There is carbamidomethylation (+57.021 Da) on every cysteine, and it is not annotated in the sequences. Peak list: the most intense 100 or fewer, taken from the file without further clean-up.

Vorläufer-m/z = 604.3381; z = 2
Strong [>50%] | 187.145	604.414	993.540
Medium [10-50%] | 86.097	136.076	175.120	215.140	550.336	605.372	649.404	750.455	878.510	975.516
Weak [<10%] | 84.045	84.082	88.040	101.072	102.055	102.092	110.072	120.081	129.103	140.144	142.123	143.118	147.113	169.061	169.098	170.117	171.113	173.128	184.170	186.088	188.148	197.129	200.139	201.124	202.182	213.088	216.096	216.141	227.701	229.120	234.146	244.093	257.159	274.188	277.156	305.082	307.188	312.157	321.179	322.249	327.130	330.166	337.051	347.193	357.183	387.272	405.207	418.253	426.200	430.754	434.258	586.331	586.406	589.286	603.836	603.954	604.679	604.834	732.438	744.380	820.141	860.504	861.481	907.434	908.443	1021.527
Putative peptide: TLDQTVYLVR (99%)
PTMs: none; Formula: C54H90N14O17; Theoretical neutral mass: 1206.6608 Da; Share of listed intensity explained: 69%; Bonds covered: 8 of 9; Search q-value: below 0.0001; Order not fixed by the main ion series: T1-L2
Peak labels: 187.145 is a2; 993.540 is y8; 750.455 is y6; 550.336 is y4; 878.510 is y7; 215.140 is b2; 649.404 is y5; 86.097 is Imm-L/I; 175.120 is y1; 136.076 is Imm-Y; 101.072 is Imm-Q; 188.148 is a2+i; 861.481 is y7-NH3; 330.166 is b3; 387.272 is y3; 244.093 is int. DQ; 274.188 is y2; 84.045 is Imm-Q-NH3; 201.124 is int. TV; 257.159 is y2-NH3; 173.128 is int. TV-CO; 216.141 is b2+i; 430.754 is y7-H2O^2; 860.504 is y7-H2O; 229.120 is int. LD; 277.156 is int. YL; 732.438 is y6-H2O; 197.129 is b2-H2O; 88.040 is Imm-D; 216.096 is int. DQ-CO; 312.157 is b3-H2O

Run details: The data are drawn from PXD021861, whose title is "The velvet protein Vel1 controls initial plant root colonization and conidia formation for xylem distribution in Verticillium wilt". Taxonomy: Verticillium dahliae JR2. The study characterises the four velvet proteins of the plant-pathogenic fungus Verticillium dahliae (Vel1, Vel2, Vel3, Vos1) in development, secondary metabolism and tomato infection. For the proteomics part, GFP-tagged velvet proteins were affinity-purified from vegetative mycelium with GFP-Trap beads and compared with free GFP and wild-type controls to find interaction partners. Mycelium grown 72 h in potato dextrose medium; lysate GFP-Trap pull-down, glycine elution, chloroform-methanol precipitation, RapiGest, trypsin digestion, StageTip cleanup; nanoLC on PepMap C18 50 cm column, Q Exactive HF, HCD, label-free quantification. Experimental condition: strain: JR2; material: mycelium; medium: potato dextrose medium; time: 72 h growth; extract: GFP-Trap affinity pull-down. Proteins were cut into peptides with trypsin. What were the spectra measured on? Q Exactive HF. Processing: isotope clusters collapsed and converted to charge 1; other peaks left as measured.